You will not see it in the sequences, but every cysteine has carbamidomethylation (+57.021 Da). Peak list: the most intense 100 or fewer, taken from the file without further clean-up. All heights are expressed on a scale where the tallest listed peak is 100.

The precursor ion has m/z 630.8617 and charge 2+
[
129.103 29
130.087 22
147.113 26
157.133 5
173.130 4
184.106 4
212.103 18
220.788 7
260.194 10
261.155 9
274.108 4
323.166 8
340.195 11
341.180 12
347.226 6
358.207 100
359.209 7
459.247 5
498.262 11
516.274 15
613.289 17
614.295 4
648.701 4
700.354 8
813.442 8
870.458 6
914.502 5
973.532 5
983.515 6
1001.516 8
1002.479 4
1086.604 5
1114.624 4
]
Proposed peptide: ALREETLTSLK, 99%
Mods: none
Chemical formula: C54H97N15O19
Calculated monoisotopic mass: 1259.7085 Da
Mass error: +0.3 ppm
Backbone bonds with an ion: 5 of 10
Precursor neutral mass: 1259.709 Da
Fragment ions:
147.113	y1
260.194	y2
347.226	y3
700.354	b6
813.442	b7
914.502	b8
1001.516	b9
1114.624	b10
129.103	y1-H2O
130.087	y1-NH3
983.515	b9-H2O
157.133	a2
1086.604	a10

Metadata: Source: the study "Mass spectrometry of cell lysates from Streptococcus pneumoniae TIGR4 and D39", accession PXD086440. Species in the dataset: Streptococcus pneumoniae TIGR4 and Streptococcus pneumoniae D39. Conditions of this sample: strain: D39; genotype: wild type; material: cell lysate; extract: size-exclusion fractions 4-5, >10 kDa, SDS-PAGE band. enzyme=trypsin. The peptides were measured on Q Exactive HF.